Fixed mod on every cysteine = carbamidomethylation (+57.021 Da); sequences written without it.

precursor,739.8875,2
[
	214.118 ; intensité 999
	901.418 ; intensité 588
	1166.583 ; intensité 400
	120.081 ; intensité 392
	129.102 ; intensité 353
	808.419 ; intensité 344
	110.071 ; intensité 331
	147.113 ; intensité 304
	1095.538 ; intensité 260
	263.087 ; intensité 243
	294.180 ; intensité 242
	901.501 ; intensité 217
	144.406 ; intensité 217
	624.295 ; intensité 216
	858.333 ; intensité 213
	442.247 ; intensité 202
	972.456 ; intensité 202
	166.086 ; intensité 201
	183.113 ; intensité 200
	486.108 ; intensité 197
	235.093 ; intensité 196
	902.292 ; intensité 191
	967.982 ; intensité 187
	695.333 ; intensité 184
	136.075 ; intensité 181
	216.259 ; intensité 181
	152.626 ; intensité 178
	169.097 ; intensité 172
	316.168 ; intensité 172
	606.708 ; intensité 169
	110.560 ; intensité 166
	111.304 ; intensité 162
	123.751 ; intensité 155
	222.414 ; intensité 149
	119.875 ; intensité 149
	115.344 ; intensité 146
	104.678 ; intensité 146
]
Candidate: VNVAGMVLAGSADFK (0.99)
Chemical formula: C65H107N17O20S | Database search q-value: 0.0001 | Protein match: Eukaryotic peptide chain release factor subunit 1 (ETF1, A0A671U9C0) | Residues: 219-233 | Taxon: Sparus aurata | Measured neutral mass: 1477.760 Da
Fragment matches: y_1 +K at 147.113; y_2 +F at 294.180; y_6 at 624.295; y_7 +A at 695.333; y_8 +L at 808.419; y_11 +GMV at 1095.538; y_12 +A at 1166.583; b_2 +VN at 214.118; y_1-H2O at 129.102; Imm-F at 120.081

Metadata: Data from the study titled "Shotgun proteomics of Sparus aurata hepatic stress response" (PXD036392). Derived from Sparus aurata. Sample details: material: liver; trial: overcrowding; time: 54 days. Protein digestion was performed with trypsin. Mass spectrometer used: Q Exactive.